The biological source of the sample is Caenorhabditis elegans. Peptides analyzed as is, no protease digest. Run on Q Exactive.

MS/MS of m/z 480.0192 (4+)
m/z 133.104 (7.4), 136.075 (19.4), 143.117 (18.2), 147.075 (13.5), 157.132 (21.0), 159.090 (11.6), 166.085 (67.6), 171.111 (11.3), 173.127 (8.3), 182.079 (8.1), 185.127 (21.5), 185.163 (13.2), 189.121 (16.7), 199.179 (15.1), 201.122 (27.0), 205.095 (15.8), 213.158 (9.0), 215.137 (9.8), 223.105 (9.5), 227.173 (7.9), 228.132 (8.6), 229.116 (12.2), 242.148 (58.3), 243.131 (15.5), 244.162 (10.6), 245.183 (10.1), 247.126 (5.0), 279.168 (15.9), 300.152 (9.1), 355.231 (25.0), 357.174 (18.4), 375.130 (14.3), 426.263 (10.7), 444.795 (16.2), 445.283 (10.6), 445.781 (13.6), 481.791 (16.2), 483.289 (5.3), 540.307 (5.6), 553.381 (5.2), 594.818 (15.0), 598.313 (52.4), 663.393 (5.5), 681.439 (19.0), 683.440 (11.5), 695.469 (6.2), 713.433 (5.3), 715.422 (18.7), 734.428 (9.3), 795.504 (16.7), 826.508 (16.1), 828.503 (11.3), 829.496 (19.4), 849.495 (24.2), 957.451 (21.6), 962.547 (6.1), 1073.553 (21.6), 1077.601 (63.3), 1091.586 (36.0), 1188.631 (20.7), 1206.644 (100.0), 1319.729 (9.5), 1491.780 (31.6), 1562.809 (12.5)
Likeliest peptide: IQIAGDLEDLAMKFKKP (secure, 99%)
PTMs: none | Backbone bonds with an ion: 10 of 16 | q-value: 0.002 | From protein: Putative phospholipase B-like 1 (Y37D8A.2, Q9XWV2) | Location: 183-199 | Species: Caenorhabditis elegans | Residues whose order the peaks leave open: I1-Q2, A11-K15, K16-P17
Explained peaks:
m/z 242.148: b2
m/z 244.162: y2
m/z 300.152: internal-DLA
m/z 355.231: b3
m/z 357.174: internal-IAGD
m/z 426.263: b4
m/z 481.791: y8 2+
m/z 483.289: b5
m/z 594.818: y10-H2O 2+
m/z 598.313: b6
m/z 849.495: y7
m/z 1077.601: y9
m/z 1188.631: y10-H2O
m/z 1206.644: y10
m/z 1319.729: y11
m/z 1491.780: y13
m/z 1562.809: y14